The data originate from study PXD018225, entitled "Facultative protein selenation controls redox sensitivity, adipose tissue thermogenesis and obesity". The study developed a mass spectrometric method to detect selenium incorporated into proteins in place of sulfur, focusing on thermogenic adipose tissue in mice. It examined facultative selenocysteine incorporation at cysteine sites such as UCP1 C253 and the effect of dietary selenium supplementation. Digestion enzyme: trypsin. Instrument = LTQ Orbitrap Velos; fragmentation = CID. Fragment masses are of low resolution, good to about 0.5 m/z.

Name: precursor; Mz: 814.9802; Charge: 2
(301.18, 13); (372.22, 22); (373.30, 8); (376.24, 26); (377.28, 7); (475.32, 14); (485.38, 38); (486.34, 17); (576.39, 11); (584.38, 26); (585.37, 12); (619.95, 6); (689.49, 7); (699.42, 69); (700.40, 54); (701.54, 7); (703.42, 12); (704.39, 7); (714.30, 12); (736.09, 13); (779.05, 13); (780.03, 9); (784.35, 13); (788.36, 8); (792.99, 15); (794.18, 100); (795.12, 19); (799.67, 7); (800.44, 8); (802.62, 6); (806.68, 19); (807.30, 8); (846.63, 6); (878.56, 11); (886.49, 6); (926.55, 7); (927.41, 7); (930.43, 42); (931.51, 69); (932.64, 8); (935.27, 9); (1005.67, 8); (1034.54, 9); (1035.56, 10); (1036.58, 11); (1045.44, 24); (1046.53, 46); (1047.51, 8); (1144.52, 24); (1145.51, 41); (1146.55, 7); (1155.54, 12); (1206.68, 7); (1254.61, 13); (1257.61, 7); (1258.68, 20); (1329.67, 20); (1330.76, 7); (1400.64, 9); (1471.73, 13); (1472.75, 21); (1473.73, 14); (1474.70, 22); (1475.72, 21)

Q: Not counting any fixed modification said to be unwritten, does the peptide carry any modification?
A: Yep: a TMT 6/10/11-plex tag on the N-terminus, N-ethylmaleimide on C8 and a TMT 6/10/11-plex tag on K10.

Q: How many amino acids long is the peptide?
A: Peptide length = 10 residues.

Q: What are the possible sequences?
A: (tmt)-AALVDINC(nem)VK(tmt)
Confidence: 99%
Lower-ranked matches: none in contention

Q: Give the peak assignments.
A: b1 at 301.18 | b2 at 372.22 | y1 at 376.24 | y1 13C at 377.28 | y2 at 475.32 | b3 at 485.38 | b3 13C at 486.34 | b4 at 584.38 | b4 13C at 585.37 | b5 at 699.42 | y3 at 703.42 | y3 13C at 704.39 | y4-NH3 at 800.44 | b7 at 926.55 | y5 at 930.43 | y6 at 1045.44 | y7 at 1144.52 | y8 at 1257.61

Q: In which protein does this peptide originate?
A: Long-chain-fatty-acid--CoA ligase 4 (Acsl4, Q9QUJ7), residues 214 to 223.

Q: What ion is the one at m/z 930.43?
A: m/z 930.43 represents y5, namely the last 5 residues (INCVK), charge 1+.

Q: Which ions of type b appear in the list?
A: b1, b2, b3, b4, b5 and b7.